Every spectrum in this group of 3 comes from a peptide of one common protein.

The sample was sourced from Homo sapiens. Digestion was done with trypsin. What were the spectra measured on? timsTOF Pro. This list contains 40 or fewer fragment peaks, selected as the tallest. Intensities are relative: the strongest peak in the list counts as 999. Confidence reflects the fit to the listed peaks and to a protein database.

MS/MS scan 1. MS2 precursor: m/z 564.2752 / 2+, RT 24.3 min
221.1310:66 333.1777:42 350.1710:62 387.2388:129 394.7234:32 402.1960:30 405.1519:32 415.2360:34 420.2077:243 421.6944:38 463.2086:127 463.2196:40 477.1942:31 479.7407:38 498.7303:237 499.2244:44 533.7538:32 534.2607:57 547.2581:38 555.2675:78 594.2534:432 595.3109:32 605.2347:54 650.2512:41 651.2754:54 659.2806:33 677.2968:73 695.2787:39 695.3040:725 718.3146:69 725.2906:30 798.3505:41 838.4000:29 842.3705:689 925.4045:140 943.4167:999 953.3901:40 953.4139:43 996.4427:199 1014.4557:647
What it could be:
1. IATFTC[+71.0371]SGEK (99%)
Ion assignments:
221.1310 66 unknown
333.1777 42 y3
350.1710 62 internal TFT
387.2388 129 unknown
394.7234 32 unknown
402.1960 30 y4-H2O
405.1519 32 unknown
415.2360 34 b4-H2O
420.2077 243 y4
421.6944 38 y7^2
463.2086 127 y8-H2O^2
463.2196 40 unknown
477.1942 31 unknown
479.7407 38 unknown
498.7303 237 y9-H2O^2
499.2244 44 y9-NH3^2
533.7538 32 unknown
534.2607 57 unknown
547.2581 38 unknown
555.2675 78 precursor-H2O^2
594.2534 432 y5
595.3109 32 unknown
605.2347 54 unknown
650.2512 41 unknown
651.2754 54 unknown
659.2806 33 unknown
677.2968 73 y6-H2O
695.2787 39 unknown
695.3040 725 y6
718.3146 69 unknown
725.2906 30 unknown
798.3505 41 unknown
838.4000 29 unknown
842.3705 689 y7
925.4045 140 y8-H2O
943.4167 999 y8
953.3901 40 unknown
953.4139 43 unknown
996.4427 199 y9-H2O
1014.4557 647 y9

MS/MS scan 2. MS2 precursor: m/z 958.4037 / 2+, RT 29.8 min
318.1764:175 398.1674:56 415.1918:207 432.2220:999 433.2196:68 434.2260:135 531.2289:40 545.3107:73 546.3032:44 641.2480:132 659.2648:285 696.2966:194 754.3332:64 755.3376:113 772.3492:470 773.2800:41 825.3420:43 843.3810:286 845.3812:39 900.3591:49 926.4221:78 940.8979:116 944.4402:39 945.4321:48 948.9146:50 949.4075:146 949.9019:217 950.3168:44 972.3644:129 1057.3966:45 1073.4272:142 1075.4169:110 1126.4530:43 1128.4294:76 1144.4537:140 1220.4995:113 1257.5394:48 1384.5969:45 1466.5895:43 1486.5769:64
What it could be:
1. EREDEIATM[+15.9949]EC[+47.9847]INNGK (90%)
Ion assignments:
318.1764 175 y3
398.1674 56 b3-NH3
415.1918 207 b3
432.2220 999 y4
433.2196 68 unknown
434.2260 135 unknown
531.2289 40 unknown
545.3107 73 y5
546.3032 44 unknown
641.2480 132 b5-H2O
659.2648 285 b5
696.2966 194 y6
754.3332 64 b6-H2O
755.3376 113 unknown
772.3492 470 b6
773.2800 41 unknown
825.3420 43 y7
843.3810 286 b7
845.3812 39 unknown
900.3591 49 unknown
926.4221 78 b8-H2O
940.8979 116 unknown
944.4402 39 b8
945.4321 48 unknown
948.9146 50 unknown
949.4075 146 precursor-H2O^2
949.9019 217 precursor-NH3^2
950.3168 44 unknown
972.3644 129 y8
1057.3966 45 unknown
1073.4272 142 y9
1075.4169 110 unknown
1126.4530 43 y10-H2O
1128.4294 76 unknown
1144.4537 140 y10
1220.4995 113 b10
1257.5394 48 y11
1384.5969 45 unknown
1466.5895 43 b12-H2O
1486.5769 64 unknown

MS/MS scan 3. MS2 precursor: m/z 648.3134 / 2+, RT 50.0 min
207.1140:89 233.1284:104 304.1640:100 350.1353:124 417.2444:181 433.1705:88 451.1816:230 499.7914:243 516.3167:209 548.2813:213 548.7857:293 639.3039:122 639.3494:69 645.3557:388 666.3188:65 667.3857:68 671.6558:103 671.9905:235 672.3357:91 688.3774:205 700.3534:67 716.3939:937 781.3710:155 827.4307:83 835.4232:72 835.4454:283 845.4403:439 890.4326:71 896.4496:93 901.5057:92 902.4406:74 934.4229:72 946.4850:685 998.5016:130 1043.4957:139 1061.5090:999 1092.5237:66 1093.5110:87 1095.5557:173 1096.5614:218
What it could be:
1. SFDTEAEVLER (99%)
Ion assignments:
207.1140 89 a2
233.1284 104 unknown
304.1640 100 y2
350.1353 124 b3
417.2444 181 y3
433.1705 88 b4-H2O
451.1816 230 b4
499.7914 243 unknown
516.3167 209 y4
548.2813 213 unknown
548.7857 293 unknown
639.3039 122 precursor-H2O^2
639.3494 69 unknown
645.3557 388 y5
666.3188 65 unknown
667.3857 68 unknown
671.6558 103 unknown
671.9905 235 unknown
672.3357 91 unknown
688.3774 205 unknown
700.3534 67 unknown
716.3939 937 y6
781.3710 155 unknown
827.4307 83 y7-H2O
835.4232 72 unknown
835.4454 283 unknown
845.4403 439 y7
890.4326 71 unknown
896.4496 93 unknown
901.5057 92 unknown
902.4406 74 unknown
934.4229 72 unknown
946.4850 685 y8
998.5016 130 unknown
1043.4957 139 y9-H2O
1061.5090 999 y9
1092.5237 66 unknown
1093.5110 87 unknown
1095.5557 173 unknown
1096.5614 218 unknown

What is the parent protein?
4-trimethylaminobutyraldehyde dehydrogenase (ALDH9A1, P49189).

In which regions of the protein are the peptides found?
IATFTCSGEK (40-49), EREDEIATMECINNGK (86-101), SFDTEAEVLER (401-411).

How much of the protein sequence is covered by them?
7%, that is 37 of 494 residues.